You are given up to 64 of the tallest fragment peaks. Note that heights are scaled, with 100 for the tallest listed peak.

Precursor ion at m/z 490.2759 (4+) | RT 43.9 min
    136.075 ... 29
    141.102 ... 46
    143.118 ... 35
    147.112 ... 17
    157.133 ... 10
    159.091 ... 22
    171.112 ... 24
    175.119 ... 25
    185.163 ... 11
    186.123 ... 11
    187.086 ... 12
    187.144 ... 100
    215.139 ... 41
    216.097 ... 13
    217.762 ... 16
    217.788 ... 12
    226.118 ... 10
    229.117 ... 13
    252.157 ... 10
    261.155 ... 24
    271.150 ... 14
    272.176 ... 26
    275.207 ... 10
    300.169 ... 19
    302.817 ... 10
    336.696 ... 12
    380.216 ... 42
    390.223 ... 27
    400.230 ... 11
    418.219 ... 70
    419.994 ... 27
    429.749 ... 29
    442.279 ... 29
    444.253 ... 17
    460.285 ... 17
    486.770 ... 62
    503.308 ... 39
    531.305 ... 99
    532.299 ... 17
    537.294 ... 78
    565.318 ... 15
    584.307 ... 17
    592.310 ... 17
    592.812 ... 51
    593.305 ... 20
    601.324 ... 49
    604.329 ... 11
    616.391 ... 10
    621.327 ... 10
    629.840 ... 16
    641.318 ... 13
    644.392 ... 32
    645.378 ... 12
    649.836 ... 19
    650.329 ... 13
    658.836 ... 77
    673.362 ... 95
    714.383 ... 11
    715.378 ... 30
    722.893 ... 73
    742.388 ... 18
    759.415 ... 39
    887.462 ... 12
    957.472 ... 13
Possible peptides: {"LWTLVSEQTRVNAAKNK": 0.99}
Modified residues: none
Formula: C86H144N26O26
Precursor error: -0.0 ppm
Matched intensity: 22%
Cleavages seen: 10 of 16
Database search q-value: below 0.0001
From protein: Large ribosomal subunit protein uL15 (Rpl27a, P14115)
Observed mass: 1957.074 Da
Fragment ions: 147.112 -> y1, 159.091 -> immonium W, 261.155 -> y2, 272.176 -> a2, 300.169 -> b2, 390.223 -> y14^4, 442.279 -> y4-H2O, 460.285 -> y4, 565.318 -> y10^2, 621.327 -> y11-NH3^2, 629.840 -> y11^2, 673.362 -> y12^2, 714.383 -> b12^2, 722.893 -> y13^2

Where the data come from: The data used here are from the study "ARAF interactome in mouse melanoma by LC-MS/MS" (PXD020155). The sample is from Mus musculus. Proteins were digested with trypsin. Setup: Q Exactive HF-X, HCD.